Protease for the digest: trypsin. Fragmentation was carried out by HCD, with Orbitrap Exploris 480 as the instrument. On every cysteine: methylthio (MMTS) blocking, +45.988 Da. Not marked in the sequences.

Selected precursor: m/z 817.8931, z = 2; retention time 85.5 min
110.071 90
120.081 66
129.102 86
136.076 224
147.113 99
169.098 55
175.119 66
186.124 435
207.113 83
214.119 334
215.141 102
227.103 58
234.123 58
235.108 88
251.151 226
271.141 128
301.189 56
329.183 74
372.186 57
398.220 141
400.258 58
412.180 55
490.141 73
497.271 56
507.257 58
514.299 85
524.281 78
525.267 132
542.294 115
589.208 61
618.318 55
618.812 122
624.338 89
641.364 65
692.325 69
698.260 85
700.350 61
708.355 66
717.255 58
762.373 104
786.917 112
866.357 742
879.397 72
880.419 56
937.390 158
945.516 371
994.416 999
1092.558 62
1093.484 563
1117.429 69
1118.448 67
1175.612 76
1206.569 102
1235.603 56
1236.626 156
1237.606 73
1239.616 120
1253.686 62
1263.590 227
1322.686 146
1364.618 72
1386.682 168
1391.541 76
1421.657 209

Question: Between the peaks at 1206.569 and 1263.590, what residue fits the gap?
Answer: That is a gap of 57.021, so it matches glycine (G) (residue mass 57.021).

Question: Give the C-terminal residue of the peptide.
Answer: K (lysine).

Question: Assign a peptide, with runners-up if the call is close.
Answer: NVGTGLVGAPACGDVMK
Confidence in the match: 0.99

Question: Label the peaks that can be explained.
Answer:
129.102 y1-H2O
147.113 y1
169.098 internal AP
186.124 a2
214.119 b2
271.141 b3
329.183 internal GTGL
372.186 b4
412.180 b5-NH3
490.141 internal PACGD
514.299 a6
524.281 b6-H2O
525.267 b6-NH3
542.294 b6
589.208 internal PACGDV
624.338 b7-NH3
641.364 b7
698.260 y6
866.357 y8
937.390 y9
994.416 y10
1093.484 y11
1206.569 y12
1263.590 y13
1421.657 y15

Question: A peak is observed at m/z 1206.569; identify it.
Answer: The peak at m/z 1206.569 is the ion y12, which here means the last 12 residues (LVGAPACGDVMK), charge 1+.